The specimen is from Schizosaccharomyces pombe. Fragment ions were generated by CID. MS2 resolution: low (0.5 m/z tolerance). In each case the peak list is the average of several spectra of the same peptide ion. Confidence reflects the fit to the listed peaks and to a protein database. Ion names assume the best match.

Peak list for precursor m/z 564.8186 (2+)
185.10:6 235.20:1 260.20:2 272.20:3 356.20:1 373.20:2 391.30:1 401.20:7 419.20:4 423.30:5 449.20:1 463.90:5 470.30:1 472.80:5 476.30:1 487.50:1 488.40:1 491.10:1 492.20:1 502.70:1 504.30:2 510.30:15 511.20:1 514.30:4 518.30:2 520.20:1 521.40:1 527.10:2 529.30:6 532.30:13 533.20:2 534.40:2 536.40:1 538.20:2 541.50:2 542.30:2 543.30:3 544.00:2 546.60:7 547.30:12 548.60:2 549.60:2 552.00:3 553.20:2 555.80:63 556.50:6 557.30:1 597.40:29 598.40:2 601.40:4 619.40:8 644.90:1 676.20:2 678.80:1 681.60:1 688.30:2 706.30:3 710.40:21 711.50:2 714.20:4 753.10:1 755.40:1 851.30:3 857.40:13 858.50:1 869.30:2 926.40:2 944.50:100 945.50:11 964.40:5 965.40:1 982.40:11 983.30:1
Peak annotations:
- 423.30: y3 +YLK
- 510.30: y4 +S
- 597.40: y5 +S
- 710.40: y6 +L
- 857.40: y7 +F
- 944.50: y8 +S
- 472.80: y8++
- 529.30: y9++ +I
- 185.10: b2 +AI
- 272.20: b3 +S
- 419.20: b4 +F
- 532.30: b5 +L
- 619.40: b6 +S
- 706.30: b7 +S
- 869.30: b8 +Y
- 982.40: b9 +L
- 926.40: y8-H2O
- 401.20: b4-H2O
- 514.30: b5-H2O
- 601.40: b6-H2O
- 688.30: b7-H2O
- 504.30: a5
- 555.80: precursor-H2O++
- 511.20: y4 iso1
- 533.20: b5 iso1
- 598.40: y5 iso1
- 711.50: y6 iso1
- 858.50: y7 iso1
- 945.50: y8 iso1
- 983.30: b9 iso1
Proposed sequence: AISFLSSYLK (firm)
Calculated mass: 1127.6227 Da; Backbone bonds with an ion: 9 of 9; Protein match: UDP-glucose:glycoprotein glucosyltransferase (gpt1, Q09140); Protein positions: 839-848; Stretches of unproven order: none